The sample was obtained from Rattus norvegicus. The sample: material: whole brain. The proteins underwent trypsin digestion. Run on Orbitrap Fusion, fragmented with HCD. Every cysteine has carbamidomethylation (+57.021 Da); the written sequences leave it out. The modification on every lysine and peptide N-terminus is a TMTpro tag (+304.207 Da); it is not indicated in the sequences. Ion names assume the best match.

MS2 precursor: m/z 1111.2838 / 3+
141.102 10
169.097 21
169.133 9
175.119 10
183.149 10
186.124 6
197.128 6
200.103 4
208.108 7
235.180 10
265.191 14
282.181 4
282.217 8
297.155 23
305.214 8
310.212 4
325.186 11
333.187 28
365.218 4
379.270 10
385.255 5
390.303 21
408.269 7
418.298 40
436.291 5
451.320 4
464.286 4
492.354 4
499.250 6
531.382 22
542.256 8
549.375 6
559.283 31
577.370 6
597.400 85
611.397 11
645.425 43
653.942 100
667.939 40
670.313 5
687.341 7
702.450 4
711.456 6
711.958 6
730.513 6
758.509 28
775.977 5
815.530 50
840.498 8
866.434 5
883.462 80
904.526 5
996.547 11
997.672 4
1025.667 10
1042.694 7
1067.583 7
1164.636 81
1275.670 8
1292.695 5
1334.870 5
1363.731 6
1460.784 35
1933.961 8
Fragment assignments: [(175.12, "y1"), (333.19, "y3"), (559.28, "y5"), (687.34, "y6"), (883.46, "y8"), (996.55, "y9"), (1067.58, "y10"), (1164.64, "y11"), (1292.70, "y12"), (1363.73, "y13"), (1460.78, "y14"), (1933.96, "y18"), (418.30, "b1"), (531.38, "b2"), (645.43, "b3"), (758.51, "b4"), (815.53, "b5"), (1025.67, "b7"), (542.26, "y5-NH3"), (670.31, "y6-NH3"), (866.43, "y8-NH3"), (1275.67, "y12-NH3"), (1334.87, "b10-CH4SO"), (390.30, "a1"), (730.51, "a4"), (997.67, "a7"), (141.10, "internal-PA-CO"), (169.10, "internal-PA"), (169.13, "internal-PV-CO"), (197.13, "internal-PV"), (200.10, "internal-AQ"), (282.18, "internal-PAL"), (297.16, "internal-QPA"), (310.21, "internal-LPV"), (325.19, "internal-PVQ"), (305.21, "whole tag")]
Likeliest peptide: IINLGPIM(ox)LISEEQPAQPALPVQPEGTR, near certain
Explained intensity: 63%
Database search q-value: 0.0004
Residues whose order the peaks leave open: P6-I7, M8-I10, S11-Q14, P21-V22, P24-E25, G26-T27